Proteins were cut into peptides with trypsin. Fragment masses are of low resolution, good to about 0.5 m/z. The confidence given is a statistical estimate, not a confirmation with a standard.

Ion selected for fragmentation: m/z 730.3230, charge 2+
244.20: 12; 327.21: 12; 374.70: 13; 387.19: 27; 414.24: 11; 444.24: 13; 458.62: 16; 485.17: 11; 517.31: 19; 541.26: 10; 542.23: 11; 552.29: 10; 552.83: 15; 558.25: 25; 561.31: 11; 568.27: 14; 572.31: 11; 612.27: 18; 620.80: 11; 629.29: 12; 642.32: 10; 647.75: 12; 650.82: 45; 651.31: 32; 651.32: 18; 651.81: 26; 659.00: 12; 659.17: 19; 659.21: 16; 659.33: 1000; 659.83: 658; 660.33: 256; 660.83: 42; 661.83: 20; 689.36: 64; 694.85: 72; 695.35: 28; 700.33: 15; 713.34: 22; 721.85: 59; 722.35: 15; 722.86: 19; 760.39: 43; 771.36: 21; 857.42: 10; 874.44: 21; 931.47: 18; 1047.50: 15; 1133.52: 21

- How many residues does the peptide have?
  15 residues long.

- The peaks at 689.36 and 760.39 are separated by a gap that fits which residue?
  Gap: 71.03 | Match: alanine (A) | Residue mass: 71.04

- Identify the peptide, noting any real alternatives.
  1. AAPSSDGNAGDDNLR (confidence 99%)

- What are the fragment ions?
  659.33 = y13^2; 689.36 = y6; 694.85 = y14^2; 760.39 = y7; 771.36 = b9; 874.44 = y8; 1133.52 = y11

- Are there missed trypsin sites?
  It has none.

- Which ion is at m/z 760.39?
  m/z 760.39 is due to y7, that is, the last 7 residues (AGDDNLR), charge 1+.

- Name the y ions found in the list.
  y6, y7, y8, y11, y13 and y14.

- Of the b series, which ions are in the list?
  b9.